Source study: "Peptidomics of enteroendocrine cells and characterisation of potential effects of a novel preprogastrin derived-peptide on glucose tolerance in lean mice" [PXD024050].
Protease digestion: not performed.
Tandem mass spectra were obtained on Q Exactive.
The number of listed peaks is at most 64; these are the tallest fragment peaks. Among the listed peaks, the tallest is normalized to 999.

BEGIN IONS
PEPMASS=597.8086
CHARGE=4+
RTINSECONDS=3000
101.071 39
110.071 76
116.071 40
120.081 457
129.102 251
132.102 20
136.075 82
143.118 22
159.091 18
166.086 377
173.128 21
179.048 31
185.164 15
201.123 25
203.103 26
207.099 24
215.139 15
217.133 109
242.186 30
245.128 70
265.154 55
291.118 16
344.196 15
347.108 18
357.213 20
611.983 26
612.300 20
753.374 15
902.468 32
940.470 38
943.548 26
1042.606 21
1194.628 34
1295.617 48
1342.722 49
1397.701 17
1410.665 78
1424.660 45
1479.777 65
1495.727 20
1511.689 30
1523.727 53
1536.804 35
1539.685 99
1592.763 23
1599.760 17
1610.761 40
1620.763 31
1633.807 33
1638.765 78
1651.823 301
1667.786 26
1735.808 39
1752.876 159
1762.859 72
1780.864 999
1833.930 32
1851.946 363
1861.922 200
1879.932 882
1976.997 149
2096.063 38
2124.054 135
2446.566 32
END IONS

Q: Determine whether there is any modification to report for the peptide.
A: No, none to report.

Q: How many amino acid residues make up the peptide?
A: The peptide has 21 residues.

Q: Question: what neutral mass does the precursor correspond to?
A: Using (m/z − 1.00728) × 4, the mass is 2387.205 Da.

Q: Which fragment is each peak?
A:
y_1 +F	166.09
y_2 +V	265.15
b_2 +LK	242.19
b_3 +D	357.21
b_8	943.55
b_9 +V	1042.61
b_12 +NAD	1342.72
b_13 +H	1479.78
b_14 +G	1536.80
b_15 +D	1651.82
b_16 +E	1780.86
b_17 +V	1879.93
b_17^2	940.47
b_18 +P	1977.00
b_19 +F	2124.05
b_15-H2O	1633.81
b_16-H2O	1762.86
b_17-H2O	1861.92
a_16	1752.88
a_17	1851.95
a_19	2096.06
int PF-CO	217.13
int PF	245.13
int VPF	344.20
Imm-H	110.07
Imm-F	120.08

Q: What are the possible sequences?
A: LKDVRPPHVNADHGDEVPFVF [almost certain]

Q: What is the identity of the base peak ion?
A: At m/z 1780.864 the ion is b_16, which denotes the first 16 residues (LKDVRPPHVNADHGDE), charge 1+.

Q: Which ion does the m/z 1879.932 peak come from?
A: The ion observed at m/z 1879.932 is b_17. It represents the first 17 residues (LKDVRPPHVNADHGDEV), charge 1+.